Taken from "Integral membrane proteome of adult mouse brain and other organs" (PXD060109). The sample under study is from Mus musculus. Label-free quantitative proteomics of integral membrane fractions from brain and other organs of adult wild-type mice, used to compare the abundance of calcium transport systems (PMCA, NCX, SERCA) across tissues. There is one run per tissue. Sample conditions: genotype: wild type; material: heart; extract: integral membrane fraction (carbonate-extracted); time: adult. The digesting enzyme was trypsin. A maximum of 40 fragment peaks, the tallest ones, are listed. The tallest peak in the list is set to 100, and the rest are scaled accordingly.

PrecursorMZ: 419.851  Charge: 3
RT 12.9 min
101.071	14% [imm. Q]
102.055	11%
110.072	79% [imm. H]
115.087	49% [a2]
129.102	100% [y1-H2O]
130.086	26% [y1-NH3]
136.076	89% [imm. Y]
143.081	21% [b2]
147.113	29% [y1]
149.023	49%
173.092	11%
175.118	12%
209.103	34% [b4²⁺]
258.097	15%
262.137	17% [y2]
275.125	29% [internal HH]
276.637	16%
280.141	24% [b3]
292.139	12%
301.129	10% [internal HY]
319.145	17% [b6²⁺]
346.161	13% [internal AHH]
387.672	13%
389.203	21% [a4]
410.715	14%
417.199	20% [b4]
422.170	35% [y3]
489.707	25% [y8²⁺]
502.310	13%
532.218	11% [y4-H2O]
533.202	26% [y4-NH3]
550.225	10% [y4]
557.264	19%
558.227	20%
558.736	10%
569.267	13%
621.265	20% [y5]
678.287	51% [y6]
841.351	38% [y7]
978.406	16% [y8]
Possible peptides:
#1 AAHHYGAQC(cam)DK [very high]
Modified residues: carbamidomethylation on C9
Calculated mass: 1256.5357 Da
Bonds covered: 9 of 10
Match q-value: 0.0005
Species: Mus musculus
Observed mass: 1256.531 Da
Order taken from the database: none